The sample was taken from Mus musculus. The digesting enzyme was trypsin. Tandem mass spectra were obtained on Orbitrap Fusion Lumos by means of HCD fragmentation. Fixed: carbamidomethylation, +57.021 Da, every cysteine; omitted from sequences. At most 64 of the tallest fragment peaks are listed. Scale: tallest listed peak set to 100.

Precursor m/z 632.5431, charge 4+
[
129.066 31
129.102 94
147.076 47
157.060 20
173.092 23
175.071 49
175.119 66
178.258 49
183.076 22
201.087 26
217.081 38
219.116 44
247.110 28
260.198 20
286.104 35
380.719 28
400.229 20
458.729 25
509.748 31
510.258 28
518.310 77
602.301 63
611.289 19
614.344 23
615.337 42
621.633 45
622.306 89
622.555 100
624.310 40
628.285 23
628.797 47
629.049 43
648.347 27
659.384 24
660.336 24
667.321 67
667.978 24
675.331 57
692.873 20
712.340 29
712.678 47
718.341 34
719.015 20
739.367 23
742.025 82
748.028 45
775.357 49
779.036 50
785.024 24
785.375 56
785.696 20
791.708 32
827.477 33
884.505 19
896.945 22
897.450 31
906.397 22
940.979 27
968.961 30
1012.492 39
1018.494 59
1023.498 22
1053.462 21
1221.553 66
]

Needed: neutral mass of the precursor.
2526.143 Da; that is (m/z − 1.00728) times 4.

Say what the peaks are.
{"a2": 147.076, "b2-H2O": 157.060, "b2": 175.071, "y1": 175.119, "b3-H2O": 286.104, "y10(2+)": 611.289, "prec-NH3(4+)": 628.285, "y5": 660.336, "y11(2+)": 675.331, "y19(3+)": 718.341, "y12(2+)": 739.367, "y20(3+)": 742.025, "y6": 775.357, "b22(3+)": 785.024, "y15(2+)": 896.945, "y15(2+)+i": 897.450, "y7": 906.397, "y17(2+)": 968.961, "y18(2+)": 1012.492, "y8": 1053.462, "y10": 1221.553}

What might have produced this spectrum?
SSEAESGSSEVKKPAFMDEEVQR
Est. probability: 0.99
Competing matches: none close

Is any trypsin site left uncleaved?
1, on the C-terminal side of K12.